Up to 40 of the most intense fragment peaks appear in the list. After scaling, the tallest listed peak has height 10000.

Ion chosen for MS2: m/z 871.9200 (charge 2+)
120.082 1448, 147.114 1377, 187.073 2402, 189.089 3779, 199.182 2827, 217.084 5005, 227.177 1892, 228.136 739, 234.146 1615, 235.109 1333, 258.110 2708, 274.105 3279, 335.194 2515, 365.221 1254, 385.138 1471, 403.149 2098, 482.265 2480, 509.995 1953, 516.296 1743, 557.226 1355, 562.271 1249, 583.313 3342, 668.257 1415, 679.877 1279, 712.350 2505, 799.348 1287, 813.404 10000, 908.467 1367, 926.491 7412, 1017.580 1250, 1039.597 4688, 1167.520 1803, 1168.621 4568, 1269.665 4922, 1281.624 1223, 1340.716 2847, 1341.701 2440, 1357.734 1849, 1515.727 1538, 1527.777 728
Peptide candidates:
  SEGEATELITETFTSK, 0.90
Mods: none
Chemical formula: C74H119N17O31
Error: -0.2 ppm
Matched intensity: 72%
Backbone bonds with an ion: 13 of 15
From protein: General transcription and DNA repair factor IIH helicase/translocase subunit XPB (ERCC3, P19447)
Protein positions: 202-217
Observed mass: 1741.825 Da
Residues whose order the peaks leave open: S1-E2, E7-L8
Identified fragments:
147.114: y1
234.146: y2
335.194: y3
482.265: y4
583.313: y5
712.350: y6
813.404: y7
926.491: y8
1168.621: y10
1269.665: y11
1340.716: y12
217.084: b2
274.105: b3
403.149: b4
385.138: b4-H2O
557.226: b6-H2O
799.348: b8-H2O
189.089: a2
187.073: internal EG
199.182: internal LI-CO
227.177: internal LI
258.110: internal GEA
120.082: imm. F

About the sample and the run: The sample analysed here came from Homo sapiens. Fragmentation technique: HCD.